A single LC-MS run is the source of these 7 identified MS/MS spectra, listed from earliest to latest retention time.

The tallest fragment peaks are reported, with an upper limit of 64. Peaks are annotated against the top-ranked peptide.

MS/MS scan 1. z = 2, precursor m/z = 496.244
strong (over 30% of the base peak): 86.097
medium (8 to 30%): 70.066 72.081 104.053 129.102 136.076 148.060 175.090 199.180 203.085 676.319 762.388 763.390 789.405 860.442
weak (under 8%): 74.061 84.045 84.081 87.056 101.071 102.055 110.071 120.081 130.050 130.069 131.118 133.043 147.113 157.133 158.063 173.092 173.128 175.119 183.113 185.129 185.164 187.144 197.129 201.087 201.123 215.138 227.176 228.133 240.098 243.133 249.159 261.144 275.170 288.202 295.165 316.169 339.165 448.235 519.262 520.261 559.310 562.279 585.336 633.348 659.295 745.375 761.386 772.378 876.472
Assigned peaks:
| m/z | ion |
|---|---|
| 175.12 | y1 +R |
| 288.20 | y2 +L |
| 448.24 | y3 +C(cam) |
| 562.28 | y4 +N |
| 676.32 | y5 +N |
| 789.41 | y6 +L |
| 860.44 | y7 +A |
| 203.09 | b2 +MA |
| 316.17 | b3 +L |
| 659.30 | y5-17 |
| 772.38 | y6-17 |
| 175.09 | a2 |
| 157.13 | internal-AL-28 |
| 185.13 | internal-AL |
| 228.13 | internal-LN |
| 86.10 | Imm-L/I |
| 87.06 | Imm-N |
| 104.05 | Imm-M |
| 133.04 | Imm-C(cam) |
Proposed sequence: MALNNC(cam)LR (prob. 99%)
Chemical formula: C39H70N14O12S2 | From protein: Alpha-1,4 glucan phosphorylase (GL50803_006226, E2RTR2) | Protein positions: 875-882 | Species: Giardia intestinalis | Observed mass: 990.473 Da

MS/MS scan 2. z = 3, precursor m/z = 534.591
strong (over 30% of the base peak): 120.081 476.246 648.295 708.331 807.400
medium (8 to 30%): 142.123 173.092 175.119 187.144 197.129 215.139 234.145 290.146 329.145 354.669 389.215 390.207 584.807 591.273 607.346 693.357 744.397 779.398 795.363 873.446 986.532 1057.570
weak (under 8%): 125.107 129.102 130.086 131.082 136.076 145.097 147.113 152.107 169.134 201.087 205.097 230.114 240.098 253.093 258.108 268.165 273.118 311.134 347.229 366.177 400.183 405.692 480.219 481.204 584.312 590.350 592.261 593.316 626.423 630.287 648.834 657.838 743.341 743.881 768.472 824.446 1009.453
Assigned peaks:
| m/z | ion |
|---|---|
| 175.12 | y1 +R |
| 290.15 | y2 +D |
| 389.22 | y3 +V |
| 476.25 | y4 +S |
| 591.27 | y5 +D |
| 648.30 | y6 +G |
| 795.36 | y7 +F |
| 1009.45 | y9 +DV |
| 480.22 | b4 |
| 708.33 | b6 +LD |
| 354.67 | b6^2+ |
| 807.40 | b7 +V |
| 273.12 | y2-17 |
| 230.11 | y4-17^2+ |
| 630.29 | y6-18 |
| 743.34 | y13-17^2+ |
| 205.10 | internal-FG |
| 253.09 | internal-DH |
| 366.18 | internal-DHL |
| 481.20 | internal-DHLD |
| 120.08 | Imm-F |
Proposed sequence: VQDHLDVFGDSVDR (prob. 99%)
Chemical formula: C68H104N20O25 | From protein: Axoneme-associated protein GASP-180 (GL50803_0016745, A8BBT5) | Protein positions: 21-34 | Species: Giardia intestinalis | Observed mass: 1600.751 Da
Probable co-eluting peptide: LTAEQALEHPYLSK [z=3] - y1 147.11, b2 215.14, y2 234.15, y3 347.23, y5 607.35, y7 873.45, y8 986.53, y9 1057.57

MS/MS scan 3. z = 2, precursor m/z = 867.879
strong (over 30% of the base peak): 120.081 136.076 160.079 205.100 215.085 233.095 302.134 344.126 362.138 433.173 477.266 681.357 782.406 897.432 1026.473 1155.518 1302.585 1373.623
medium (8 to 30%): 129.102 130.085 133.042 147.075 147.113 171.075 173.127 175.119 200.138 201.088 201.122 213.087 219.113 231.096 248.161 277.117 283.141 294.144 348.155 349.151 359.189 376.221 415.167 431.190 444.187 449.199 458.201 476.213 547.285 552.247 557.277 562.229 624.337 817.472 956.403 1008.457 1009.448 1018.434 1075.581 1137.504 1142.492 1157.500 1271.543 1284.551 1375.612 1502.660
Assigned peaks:
| m/z | ion |
|---|---|
| 147.11 | y1 +K |
| 248.16 | y2 +T |
| 376.22 | y3 +Q |
| 477.27 | y4 +T |
| 624.34 | y5 +F |
| 681.36 | y6 +G |
| 782.41 | y7 +T |
| 897.43 | y8 +D |
| 1026.47 | y9 +E |
| 1155.52 | y10 +E |
| 1302.59 | y11 +F |
| 1373.62 | y12 +A |
| 1502.66 | y13 +E |
| 233.10 | b2 +MT |
| 362.14 | b3 +E |
| 433.17 | b4 +A |
| 129.10 | y1-18 |
| 130.09 | y1-17 |
| 359.19 | y3-17 |
| 1008.46 | y9-18 |
| 1009.45 | y9-17 |
| 1137.50 | y10-18 |
| 215.09 | b2-18 |
| 344.13 | b3-18 |
| 415.17 | b4-18 |
| 562.23 | b5-18 |
| 205.10 | a2 |
| 201.09 | internal-EA |
| 213.09 | internal-TE-18 |
| 219.11 | internal-AF |
| 231.10 | internal-TE |
| 277.12 | internal-FE |
| 302.13 | internal-TEA |
| 348.16 | internal-EAF |
| 120.08 | Imm-F |
Proposed sequence: MTEAFEEDTGFTQTK (prob. 99%)
Chemical formula: C74H111N17O29S | From protein: Nucleolar protein NOP5 (GL50803_005359, A8BBN0) | Protein positions: 467-481 | Species: Giardia intestinalis | Observed mass: 1733.743 Da

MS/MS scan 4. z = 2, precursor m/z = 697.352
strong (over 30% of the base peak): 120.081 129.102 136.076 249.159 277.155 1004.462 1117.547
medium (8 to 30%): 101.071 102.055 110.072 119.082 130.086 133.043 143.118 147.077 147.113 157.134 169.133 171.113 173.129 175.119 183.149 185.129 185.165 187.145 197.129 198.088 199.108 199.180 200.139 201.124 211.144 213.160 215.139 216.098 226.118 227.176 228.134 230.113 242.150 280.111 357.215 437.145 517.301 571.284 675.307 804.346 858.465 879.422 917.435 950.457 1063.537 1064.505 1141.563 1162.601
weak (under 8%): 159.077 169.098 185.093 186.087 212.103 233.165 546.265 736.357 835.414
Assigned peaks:
| m/z | ion |
|---|---|
| 175.12 | y1 +R |
| 546.27 | y4 +ENQ |
| 675.31 | y5 +E |
| 804.35 | y6 +E |
| 917.44 | y7 +L |
| 1004.46 | y8 +S |
| 1117.55 | y9 +L |
| 277.16 | b2 +YL |
| 249.16 | a2 |
| 101.07 | Imm-Q |
| 102.06 | Imm-E |
| 136.08 | Imm-Y |
Proposed sequence: YLLSLEEENQR (prob. 99%)
Chemical formula: C60H96N16O22 | From protein: Ankyrin repeat protein 1 (GL50803_003746, A8B4W8) | Protein positions: 802-812 | Species: Giardia intestinalis | Observed mass: 1392.689 Da

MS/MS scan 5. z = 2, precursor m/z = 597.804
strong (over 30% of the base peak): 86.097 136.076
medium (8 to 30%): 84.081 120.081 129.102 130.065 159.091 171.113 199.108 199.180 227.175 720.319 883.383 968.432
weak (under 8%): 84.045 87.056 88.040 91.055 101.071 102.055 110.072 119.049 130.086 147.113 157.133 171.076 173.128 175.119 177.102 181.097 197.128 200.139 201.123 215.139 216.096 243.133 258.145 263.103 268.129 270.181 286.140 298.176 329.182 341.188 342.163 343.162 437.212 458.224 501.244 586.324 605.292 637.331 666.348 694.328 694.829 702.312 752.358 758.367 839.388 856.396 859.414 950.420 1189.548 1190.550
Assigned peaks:
| m/z | ion |
|---|---|
| 175.12 | y1 +R |
| 437.21 | y3 +FD |
| 637.33 | y5 +SL |
| 752.36 | y6 +D |
| 839.39 | y7 +S |
| 968.43 | y8 +E |
| 227.18 | b2 +LL |
| 950.42 | y8-18 |
| 199.18 | a2 |
| 173.13 | internal-SL-28 |
| 201.12 | internal-SL |
| 215.14 | internal-LE-28 |
| 243.13 | internal-LE |
| 263.10 | internal-FD |
| 84.05 | Imm-E-18 |
| 86.10 | Imm-L/I |
| 88.04 | Imm-D |
| 102.06 | Imm-E |
| 120.08 | Imm-F |
Proposed sequence: LLESDSLFDR (prob. 99%)
Chemical formula: C52H83N13O19 | From protein: Serine/threonine-protein phosphatase 2A 55 kDa regulatory subunit B (GL50803_004079, A8BD05) | Protein positions: 343-352 | Species: Giardia intestinalis | Observed mass: 1193.593 Da

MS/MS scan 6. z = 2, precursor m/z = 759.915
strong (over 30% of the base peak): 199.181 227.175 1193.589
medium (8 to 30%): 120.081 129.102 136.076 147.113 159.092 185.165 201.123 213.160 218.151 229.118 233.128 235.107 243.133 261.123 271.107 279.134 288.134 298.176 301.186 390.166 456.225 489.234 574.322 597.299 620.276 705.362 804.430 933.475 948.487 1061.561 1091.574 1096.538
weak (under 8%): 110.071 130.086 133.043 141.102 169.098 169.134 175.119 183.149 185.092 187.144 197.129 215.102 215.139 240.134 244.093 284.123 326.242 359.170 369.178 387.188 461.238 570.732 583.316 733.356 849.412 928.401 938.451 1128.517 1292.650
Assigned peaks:
| m/z | ion |
|---|---|
| 147.11 | y1 +K |
| 218.15 | y2 +A |
| 461.24 | y4 +QD |
| 574.32 | y5 +L |
| 705.36 | y6 +M |
| 804.43 | y7 +V |
| 933.48 | y8 +E |
| 1096.54 | y9 +Y |
| 1193.59 | y10 +P |
| 597.30 | y10^2+ |
| 1292.65 | y11 +V |
| 227.18 | b2 +LL |
| 326.24 | b3 +V |
| 129.10 | y1-18 |
| 130.09 | y1-17 |
| 201.12 | y2-17 |
| 199.18 | a2 |
| 169.13 | internal-VP-28 |
| 185.17 | internal-LV-28 |
| 197.13 | internal-VP |
| 213.16 | internal-LV |
| 229.12 | internal-EV |
| 233.13 | internal-PY-28 |
| 244.09 | internal-QD |
| 261.12 | internal-PY |
| 390.17 | internal-PYE |
| 489.23 | internal-VPYE |
| 620.28 | internal-PYEVM |
| 733.36 | internal-PYEVML |
| 136.08 | Imm-Y |
Proposed sequence: LLVPYEVMLQDAK (prob. 99%)
Chemical formula: C70H115N15O20S | From protein: Ankyrin repeat protein 1 (GL50803_0010911, A8B805) | Protein positions: 1004-1016 | Species: Giardia intestinalis | Observed mass: 1517.815 Da

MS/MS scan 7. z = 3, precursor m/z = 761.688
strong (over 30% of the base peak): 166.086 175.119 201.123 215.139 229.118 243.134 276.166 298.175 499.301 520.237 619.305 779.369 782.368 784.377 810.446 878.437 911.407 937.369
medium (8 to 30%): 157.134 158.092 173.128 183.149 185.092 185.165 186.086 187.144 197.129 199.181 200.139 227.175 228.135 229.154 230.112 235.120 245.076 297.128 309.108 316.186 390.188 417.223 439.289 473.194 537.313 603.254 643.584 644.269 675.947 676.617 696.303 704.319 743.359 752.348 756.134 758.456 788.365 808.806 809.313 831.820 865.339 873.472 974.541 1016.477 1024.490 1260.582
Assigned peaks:
| m/z | ion |
|---|---|
| 175.12 | y1 +R |
| 276.17 | y2 +T |
| 520.24 | y4 +ED |
| 619.31 | y5 +V |
| 782.37 | y6 +Y |
| 911.41 | y7 +E |
| 1024.49 | y8 +I |
| 316.19 | b3 +TTI |
| 788.37 | b7 |
| 1016.48 | b9 +LD |
| 158.09 | y1-17 |
| 185.09 | b2-18 |
| 298.18 | b3-18 |
Proposed sequence: TTILEDDLDENIEYVEDTR (prob. 99%)
Chemical formula: C96H151N23O41 | From protein: Kinase, AGC Akt (GL50803_0011364, E2RTY0) | Protein positions: 154-172 | Species: Giardia intestinalis | Observed mass: 2282.042 Da

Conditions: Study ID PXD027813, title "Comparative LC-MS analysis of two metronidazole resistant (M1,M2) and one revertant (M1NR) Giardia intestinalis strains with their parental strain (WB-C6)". Taxonomy: Giardia lamblia ATCC 50803. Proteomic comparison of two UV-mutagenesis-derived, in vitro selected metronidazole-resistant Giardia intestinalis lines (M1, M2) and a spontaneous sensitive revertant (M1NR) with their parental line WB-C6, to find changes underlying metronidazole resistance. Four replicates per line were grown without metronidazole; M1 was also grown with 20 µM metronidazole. Recorded for this sample: material: trophozoite cells; medium: TYI-S-33; strain: WB-C6; genotype: parental, metronidazole sensitive. The proteins had been digested by trypsin. Recorded with HCD fragmentation (instrument: Q Exactive Plus).